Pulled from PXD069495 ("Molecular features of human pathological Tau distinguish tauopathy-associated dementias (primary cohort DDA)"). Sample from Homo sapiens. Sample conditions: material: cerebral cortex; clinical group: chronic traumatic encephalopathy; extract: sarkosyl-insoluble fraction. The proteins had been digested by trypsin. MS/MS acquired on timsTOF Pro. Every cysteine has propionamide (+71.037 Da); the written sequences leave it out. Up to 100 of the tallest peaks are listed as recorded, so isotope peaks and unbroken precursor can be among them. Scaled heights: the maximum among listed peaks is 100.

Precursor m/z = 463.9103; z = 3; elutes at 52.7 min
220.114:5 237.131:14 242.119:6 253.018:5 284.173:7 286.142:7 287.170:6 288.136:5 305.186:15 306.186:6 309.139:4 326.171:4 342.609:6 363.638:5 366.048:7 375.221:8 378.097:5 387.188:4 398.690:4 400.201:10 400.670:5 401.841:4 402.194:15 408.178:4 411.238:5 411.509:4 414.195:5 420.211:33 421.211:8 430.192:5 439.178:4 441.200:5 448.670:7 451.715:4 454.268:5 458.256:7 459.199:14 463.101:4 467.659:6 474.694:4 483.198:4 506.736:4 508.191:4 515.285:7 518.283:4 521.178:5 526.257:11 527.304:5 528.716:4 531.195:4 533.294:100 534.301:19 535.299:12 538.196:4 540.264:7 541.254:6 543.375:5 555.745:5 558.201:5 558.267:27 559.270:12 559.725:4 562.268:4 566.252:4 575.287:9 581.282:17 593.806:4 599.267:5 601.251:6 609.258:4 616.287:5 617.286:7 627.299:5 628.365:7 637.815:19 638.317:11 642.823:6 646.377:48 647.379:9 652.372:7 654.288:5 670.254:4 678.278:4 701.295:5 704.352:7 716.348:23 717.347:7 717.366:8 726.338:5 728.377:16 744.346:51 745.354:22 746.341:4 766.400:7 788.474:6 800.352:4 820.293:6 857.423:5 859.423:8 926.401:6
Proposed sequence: VHYTGWLLDGTK 99%
Matched intensity: 53%
Source protein: Peptidyl-prolyl cis-trans isomerase FKBP4 (FKBP4, Q02790)
Protein positions: 55-66
Taxon: Homo sapiens
Stretches of unproven order: V1-H2, T4-G5, G10-K12
Peak annotations: 237.131 is b2 | 242.119 is b4-18^2+ | 286.142 is int(LDG) | 287.170 is y3-18 | 305.186 is y3 | 306.186 is y3 13C | 387.188 is int(LDGT) | 400.201 is b3 | 402.194 is y4-18 | 420.211 is y4 | 421.211 is y4 13C | 459.199 is int(HYTG) | 515.285 is y5-18 | 533.294 is y5 | 534.301 is y5 13C | 540.264 is b5-18 | 558.267 is b5 | 559.270 is b5 13C | 628.365 is y6-18 | 646.377 is y6 | 647.379 is y6 13C | 716.348 is a6 | 717.347 is a6 13C | 726.338 is b6-18 | 744.346 is b6 | 745.354 is b6 13C | 857.423 is b7